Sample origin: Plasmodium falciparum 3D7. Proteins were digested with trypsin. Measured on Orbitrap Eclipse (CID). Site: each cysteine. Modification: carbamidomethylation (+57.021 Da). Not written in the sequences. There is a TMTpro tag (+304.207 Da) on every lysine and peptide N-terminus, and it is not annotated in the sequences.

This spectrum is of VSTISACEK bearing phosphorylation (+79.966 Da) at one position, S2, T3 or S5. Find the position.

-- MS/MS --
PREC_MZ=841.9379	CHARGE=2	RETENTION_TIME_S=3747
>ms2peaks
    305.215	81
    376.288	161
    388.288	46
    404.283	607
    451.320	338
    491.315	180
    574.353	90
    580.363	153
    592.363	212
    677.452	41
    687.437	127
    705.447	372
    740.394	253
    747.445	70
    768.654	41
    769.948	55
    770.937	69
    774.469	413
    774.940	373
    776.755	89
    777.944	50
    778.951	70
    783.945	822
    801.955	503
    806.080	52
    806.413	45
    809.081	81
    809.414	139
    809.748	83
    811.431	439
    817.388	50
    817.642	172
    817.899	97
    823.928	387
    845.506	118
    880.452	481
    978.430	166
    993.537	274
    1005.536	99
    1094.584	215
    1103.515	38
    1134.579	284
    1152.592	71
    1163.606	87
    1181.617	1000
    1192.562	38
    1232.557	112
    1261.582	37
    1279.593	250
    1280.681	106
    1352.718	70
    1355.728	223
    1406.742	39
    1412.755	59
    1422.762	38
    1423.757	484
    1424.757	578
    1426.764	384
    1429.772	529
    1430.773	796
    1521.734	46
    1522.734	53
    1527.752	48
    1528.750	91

A fit to b3 at 592.363, b4 at 705.447 and y5 at 978.430 is obtained with S5 and not with T3. Fits S5, not S2: b2 at 491.315, b3 at 592.363 and b4 at 705.447. S5 is the modified position, so the peptide reads VSTIS(+79.97)ACEK.

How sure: 99%
Fragment matches:
- 451.32: y1 +K
- 580.36: y2 +E
- 740.39: y3 +C
- 811.43: y4 +A
- 978.43: y5 +S(+79.97)
- 1192.56: y7 +TI
- 1279.59: y8 +S
- 404.28: b1 +V
- 491.32: b2 +S
- 592.36: b3 +T
- 705.45: b4 +I
- 1103.52: b7 +S(+79.97)AC
- 1232.56: b8 +E
- 880.45: y5-H3PO4
- 993.54: y6-H3PO4
- 1094.58: y7-H3PO4
- 1181.62: y8-H3PO4
- 1261.58: y8-H2O
- 574.35: b3-H2O
- 687.44: b4-H2O
- 774.47: b5-H3PO4
- 845.51: b6-H3PO4
- 1005.54: b7-H3PO4
- 1134.58: b8-H3PO4
- 376.29: a1
- 677.45: a4
- 305.22: tag ion